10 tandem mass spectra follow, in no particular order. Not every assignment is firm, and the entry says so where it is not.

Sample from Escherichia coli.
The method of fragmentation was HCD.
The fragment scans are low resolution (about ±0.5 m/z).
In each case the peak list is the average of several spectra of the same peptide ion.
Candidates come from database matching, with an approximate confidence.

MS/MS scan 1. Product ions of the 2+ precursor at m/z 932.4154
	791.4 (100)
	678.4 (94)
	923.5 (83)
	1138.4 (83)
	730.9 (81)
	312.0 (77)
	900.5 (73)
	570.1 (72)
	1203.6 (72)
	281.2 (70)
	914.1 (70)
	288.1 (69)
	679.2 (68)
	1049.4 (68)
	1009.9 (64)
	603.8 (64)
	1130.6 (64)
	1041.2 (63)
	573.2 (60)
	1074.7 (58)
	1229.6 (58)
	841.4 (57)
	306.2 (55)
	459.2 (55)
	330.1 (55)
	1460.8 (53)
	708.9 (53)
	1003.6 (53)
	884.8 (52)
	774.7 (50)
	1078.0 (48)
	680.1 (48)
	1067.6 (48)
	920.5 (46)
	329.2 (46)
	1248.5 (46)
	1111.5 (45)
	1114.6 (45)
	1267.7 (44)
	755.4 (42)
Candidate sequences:
1. SMSYQEAM[+15.9949]EL[+6.0201]SYFGAK - 0.90
Modifications: oxidation on M8 and a heavy SILAC label on L10 | Matched intensity: 25% | From protein: Bifunctional aspartokinase/homoserine dehydrogenase 1 (thrA, P00561) | Location: 248-263
Matched peaks: 791.4 y7; 920.5 y8; 1067.6 y9; 1138.4 y10; 570.1 y10^2+; 1267.7 y11; 306.2 b3; 288.1 b3-H2O; 923.5 parent-H2O^2+

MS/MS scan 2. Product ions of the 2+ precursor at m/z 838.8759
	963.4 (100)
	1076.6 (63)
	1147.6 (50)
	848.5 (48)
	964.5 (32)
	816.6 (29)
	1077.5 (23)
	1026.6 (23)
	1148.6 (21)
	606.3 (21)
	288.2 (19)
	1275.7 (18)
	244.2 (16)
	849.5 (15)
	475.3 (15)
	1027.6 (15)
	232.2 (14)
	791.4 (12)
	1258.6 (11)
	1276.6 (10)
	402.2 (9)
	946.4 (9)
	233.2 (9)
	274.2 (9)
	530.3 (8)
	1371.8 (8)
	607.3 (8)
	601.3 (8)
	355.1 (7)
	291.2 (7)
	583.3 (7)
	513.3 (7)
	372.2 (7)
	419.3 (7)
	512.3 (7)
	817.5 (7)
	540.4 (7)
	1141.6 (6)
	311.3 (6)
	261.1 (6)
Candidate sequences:
1. SADQQALN[+0.9840]GGQMGWGR - 0.99
Modifications: deamidation on N8 | Matched intensity: 75% | From protein: Chaperone SurA (surA, P0ABZ6) | Location: 220-235
Matched peaks: 232.2 y2; 475.3 y4; 606.3 y5; 791.4 y7; 848.5 y8; 963.4 y9; 1076.6 y10; 1147.6 y11; 1275.7 y12; 274.2 b3; 402.2 b4; 530.3 b5; 601.3 b6; 946.4 y9-NH3; 1258.6 y12-NH3; 512.3 b5-H2O; 513.3 b5-NH3; 583.3 b6-H2O; 607.3 y5 isotope; 849.5 y8 isotope; 964.5 y9 isotope; 1077.5 y10 isotope; 1148.6 y11 isotope; 1276.6 y12 isotope

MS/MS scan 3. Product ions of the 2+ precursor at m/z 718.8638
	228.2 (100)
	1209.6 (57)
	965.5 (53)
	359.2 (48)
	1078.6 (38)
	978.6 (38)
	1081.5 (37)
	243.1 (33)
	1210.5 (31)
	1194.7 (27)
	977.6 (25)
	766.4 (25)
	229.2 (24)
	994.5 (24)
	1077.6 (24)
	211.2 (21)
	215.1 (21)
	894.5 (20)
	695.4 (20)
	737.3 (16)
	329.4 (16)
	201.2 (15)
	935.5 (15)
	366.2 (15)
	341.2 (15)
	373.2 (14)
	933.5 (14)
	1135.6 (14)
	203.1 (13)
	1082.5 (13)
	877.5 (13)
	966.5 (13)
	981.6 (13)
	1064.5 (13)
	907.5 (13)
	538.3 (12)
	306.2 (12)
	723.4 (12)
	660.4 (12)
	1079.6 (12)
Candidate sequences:
1. VQMLAQAAEEHPL - 0.99
Modifications: none | Matched intensity: 54% | From protein: Glutamine--fructose-6-phosphate aminotransferase [isomerizing] (glmS, P17169) | Location: 52-64
Matched peaks: 229.2 y2; 366.2 y3; 695.4 y6; 766.4 y7; 894.5 y8; 965.5 y9; 1078.6 y10; 1209.6 y11; 228.2 b2; 359.2 b3; 877.5 y8-NH3; 660.4 y12-H2O^2+; 341.2 b3-H2O; 211.2 b2-NH3 or y2-H2O; 966.5 y9 isotope; 1079.6 y10 isotope; 1210.5 y11 isotope

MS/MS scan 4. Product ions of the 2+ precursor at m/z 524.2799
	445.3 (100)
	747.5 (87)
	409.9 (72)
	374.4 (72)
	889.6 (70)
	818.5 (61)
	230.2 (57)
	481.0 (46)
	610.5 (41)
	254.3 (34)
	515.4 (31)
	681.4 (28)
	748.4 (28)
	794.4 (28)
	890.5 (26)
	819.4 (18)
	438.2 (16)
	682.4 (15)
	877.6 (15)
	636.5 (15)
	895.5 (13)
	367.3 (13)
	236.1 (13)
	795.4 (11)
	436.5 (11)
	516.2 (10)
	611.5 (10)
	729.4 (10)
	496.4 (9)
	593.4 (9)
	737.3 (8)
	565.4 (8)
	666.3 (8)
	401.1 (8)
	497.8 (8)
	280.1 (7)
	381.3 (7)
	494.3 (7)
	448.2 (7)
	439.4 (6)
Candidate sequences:
1. SAAAHNEL[+6.0201]TK - 0.99
Modifications: a heavy SILAC label on L8 | Matched intensity: 79% | From protein: Type II NADH:quinone oxidoreductase (ndh, P00393) | Location: 229-238
Matched peaks: 367.3 y3; 496.4 y4; 610.5 y5; 747.5 y6; 374.4 y6^2+; 818.5 y7; 409.9 y7^2+; 889.6 y8; 445.3 y8^2+; 481.0 y9^2+; 230.2 b3; 438.2 b5; 681.4 b7; 593.4 y5-NH3; 729.4 y6-H2O; 515.4 parent-H2O^2+; 611.5 y5 isotope; 682.4 b7 isotope; 748.4 y6 isotope; 819.4 y7 isotope; 890.5 y8 isotope

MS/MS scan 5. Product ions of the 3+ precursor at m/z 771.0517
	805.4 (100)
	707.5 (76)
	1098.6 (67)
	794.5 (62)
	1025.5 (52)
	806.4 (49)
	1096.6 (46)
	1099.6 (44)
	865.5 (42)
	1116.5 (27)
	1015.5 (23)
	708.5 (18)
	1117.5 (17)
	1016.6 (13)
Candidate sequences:
1. YPTQSPMPLTVAC[+57.0215]ASPEL[+6.0201]ASGK - 0.90
Modifications: carbamidomethylation on C13 and a heavy SILAC label on L18 | Matched intensity: 100% | From protein: Ribonuclease E (rne, P21513) | Location: 820-841
Matched peaks: 707.5 y7; 794.5 y8; 865.5 y9; 1025.5 y10; 1096.6 y11; 805.4 b7; 1015.5 b9; 1116.5 b10; 1098.6 b10-H2O; 708.5 y7 isotope; 806.4 b7 isotope; 1016.6 b9 isotope; 1099.6 b10-H2O isotope; 1117.5 b10 isotope

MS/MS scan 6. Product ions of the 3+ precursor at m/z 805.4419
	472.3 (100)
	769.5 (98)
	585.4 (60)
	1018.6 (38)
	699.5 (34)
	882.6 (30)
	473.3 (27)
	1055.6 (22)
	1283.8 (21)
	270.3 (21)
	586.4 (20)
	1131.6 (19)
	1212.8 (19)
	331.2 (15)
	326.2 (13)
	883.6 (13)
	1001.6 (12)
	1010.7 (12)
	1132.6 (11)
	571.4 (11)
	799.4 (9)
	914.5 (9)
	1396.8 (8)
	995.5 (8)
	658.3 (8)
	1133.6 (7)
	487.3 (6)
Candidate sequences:
1. VIGLGMGENFIASDQLALLPVTR - 0.90
Modifications: none | Matched intensity: 81% | From protein: Glutamine--fructose-6-phosphate aminotransferase [isomerizing] (glmS, P17169) | Location: 180-202
Matched peaks: 472.3 y4; 585.4 y5; 769.5 y7; 882.6 y8; 1010.7 y9; 1212.8 y11; 1283.8 y12; 1396.8 y13; 270.3 b3; 571.4 b6; 1018.6 b10; 1131.6 b11; 1001.6 b10-NH3; 799.4 parent-H2O^3+; 473.3 y4 isotope; 586.4 y5 isotope; 883.6 y8 isotope; 1132.6 b11 isotope

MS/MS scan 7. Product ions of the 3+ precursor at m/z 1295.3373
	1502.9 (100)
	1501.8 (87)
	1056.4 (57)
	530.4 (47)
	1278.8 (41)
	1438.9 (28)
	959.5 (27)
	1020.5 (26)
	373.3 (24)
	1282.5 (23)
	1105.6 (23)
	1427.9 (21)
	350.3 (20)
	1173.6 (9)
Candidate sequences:
1. STVLMDGIPVPFAPYGQPQLSLAPVSLGNM[+15.9949]DAIDVVR - 0.60
Matched peaks: 373.3 y3; 1105.6 y10; 1501.8 y14; 1056.4 y20^2+; 1278.8 y24^2+; 1502.9 y14 isotope

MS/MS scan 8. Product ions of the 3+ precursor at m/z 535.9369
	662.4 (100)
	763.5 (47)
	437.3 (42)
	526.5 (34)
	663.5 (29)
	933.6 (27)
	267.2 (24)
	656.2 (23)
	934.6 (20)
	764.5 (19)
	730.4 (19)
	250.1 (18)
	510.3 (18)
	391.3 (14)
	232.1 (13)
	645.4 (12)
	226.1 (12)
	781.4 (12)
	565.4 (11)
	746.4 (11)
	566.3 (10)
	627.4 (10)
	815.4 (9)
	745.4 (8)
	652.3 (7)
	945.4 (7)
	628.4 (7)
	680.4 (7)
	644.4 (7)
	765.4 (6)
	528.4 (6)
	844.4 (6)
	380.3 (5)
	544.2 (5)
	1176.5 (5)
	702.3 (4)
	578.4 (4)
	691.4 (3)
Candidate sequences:
1. YNEEHGITPQGL[+6.0201]NK - 0.98
Modifications: a heavy SILAC label on L12 | Matched intensity: 66% | From protein: UvrABC system protein B (uvrB, P0A8F8) | Location: 578-591
Matched peaks: 380.3 y3; 437.3 y4; 565.4 y5; 662.4 y6; 763.5 y7; 933.6 y9; 644.4 y6-H2O; 745.4 y7-H2O; 746.4 y7-NH3; 250.1 a2; 702.3 a6; 815.4 a7; 645.4 a5 or y6-NH3; 656.2 b5-NH3 or y12-H2O^2+; 730.4 b6 or b13^2+; 663.5 y6 isotope; 764.5 y7 isotope; 934.6 y9 isotope

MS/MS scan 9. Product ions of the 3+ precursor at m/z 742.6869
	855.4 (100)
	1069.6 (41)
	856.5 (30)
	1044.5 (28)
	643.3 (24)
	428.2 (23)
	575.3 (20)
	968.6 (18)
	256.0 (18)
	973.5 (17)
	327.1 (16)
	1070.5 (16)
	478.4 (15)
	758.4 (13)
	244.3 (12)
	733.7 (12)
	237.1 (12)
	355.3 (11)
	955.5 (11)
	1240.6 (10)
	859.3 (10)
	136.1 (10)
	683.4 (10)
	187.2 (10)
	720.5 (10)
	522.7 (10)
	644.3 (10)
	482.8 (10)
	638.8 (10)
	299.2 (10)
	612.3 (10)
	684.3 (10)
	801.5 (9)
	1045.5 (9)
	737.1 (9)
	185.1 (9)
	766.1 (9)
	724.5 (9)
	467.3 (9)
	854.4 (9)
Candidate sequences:
1. VHTEYNN[+0.9840]NALTLPDYFTGR - 0.60
2. VHTEYN[+0.9840]NNALTLPDYFTGR - 0.30
3. VHTEYNNN[+0.9840]ALTLPDYFTGR - 0.10
From protein: Sodium/proline symporter (putP, P07117) | Location: 99-117
Matched peaks (first sequence): 643.3 y5; 758.4 y6; 855.4 y7; 428.2 y7^2+; 968.6 y8; 1069.6 y9; 237.1 b2; 467.3 b4; 859.3 b7; 973.5 b8; 1044.5 b9; 522.7 b9^2+; 612.3 b5-H2O; 955.5 b8-H2O; 1240.6 b11-H2O; 737.1 parent-H2O^3+; 136.1 imm(Y); 644.3 y5 isotope; 856.5 y7 isotope; 1045.5 b9 isotope; 1070.5 y9 isotope

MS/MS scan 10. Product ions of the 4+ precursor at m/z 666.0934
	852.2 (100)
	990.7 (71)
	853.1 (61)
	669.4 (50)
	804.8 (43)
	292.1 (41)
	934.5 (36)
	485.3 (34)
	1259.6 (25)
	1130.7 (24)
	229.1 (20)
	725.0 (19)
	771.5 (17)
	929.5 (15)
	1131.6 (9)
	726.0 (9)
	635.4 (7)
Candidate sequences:
1. YSGFLNNYSDLKETTSATGKPVLR - 0.90
Modifications: none | Matched intensity: 55% | From protein: Uncharacterized lipoprotein YdcL (ydcL, P64451) | Location: 31-54
Matched peaks: 669.4 y6; 1130.7 y11; 1259.6 y12; 852.2 y16^2+; 990.7 y18^2+; 804.8 y22^3+; 1131.6 y11 isotope